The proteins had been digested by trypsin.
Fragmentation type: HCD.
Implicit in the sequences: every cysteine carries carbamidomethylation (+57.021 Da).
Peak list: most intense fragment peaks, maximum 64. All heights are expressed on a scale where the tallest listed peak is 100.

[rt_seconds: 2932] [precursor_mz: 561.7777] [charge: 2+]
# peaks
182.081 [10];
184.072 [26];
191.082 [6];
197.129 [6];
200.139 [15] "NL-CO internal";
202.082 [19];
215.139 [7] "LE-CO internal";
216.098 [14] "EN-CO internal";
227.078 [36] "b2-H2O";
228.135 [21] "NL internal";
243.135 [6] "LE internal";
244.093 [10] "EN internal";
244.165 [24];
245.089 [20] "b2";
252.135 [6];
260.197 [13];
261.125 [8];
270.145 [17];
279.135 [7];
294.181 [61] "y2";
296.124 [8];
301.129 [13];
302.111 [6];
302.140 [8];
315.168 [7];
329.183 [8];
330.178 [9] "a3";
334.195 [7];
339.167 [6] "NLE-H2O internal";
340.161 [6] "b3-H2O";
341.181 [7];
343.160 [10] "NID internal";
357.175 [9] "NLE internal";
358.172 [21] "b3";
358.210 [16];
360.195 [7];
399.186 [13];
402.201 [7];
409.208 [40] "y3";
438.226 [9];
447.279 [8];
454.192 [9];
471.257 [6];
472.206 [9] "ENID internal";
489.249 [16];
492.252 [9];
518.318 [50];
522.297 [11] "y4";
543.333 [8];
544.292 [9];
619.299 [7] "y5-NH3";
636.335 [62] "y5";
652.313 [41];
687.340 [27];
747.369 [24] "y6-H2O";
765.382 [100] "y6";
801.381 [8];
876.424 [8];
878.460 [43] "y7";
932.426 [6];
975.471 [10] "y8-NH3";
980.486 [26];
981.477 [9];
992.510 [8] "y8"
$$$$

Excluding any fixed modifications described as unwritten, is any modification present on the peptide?
Yes, it carries carbamylation on the N-terminus.

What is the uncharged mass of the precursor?
1121.541 Da, the result of (m/z minus 1.00728) times 2.

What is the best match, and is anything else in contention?
[Carbamyl]-SNLENIDFK (prob. 0.99)

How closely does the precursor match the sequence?
With a calculated m/z of 561.7749, the error comes to +4.9 ppm.

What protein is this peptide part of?
Adenylosuccinate lyase (ADSL, P30566), residues 67 to 75.

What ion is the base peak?
The ion at m/z 765.382 is y6, corresponding to the last 6 residues (ENIDFK), charge 1+.

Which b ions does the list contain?
b2 and b3.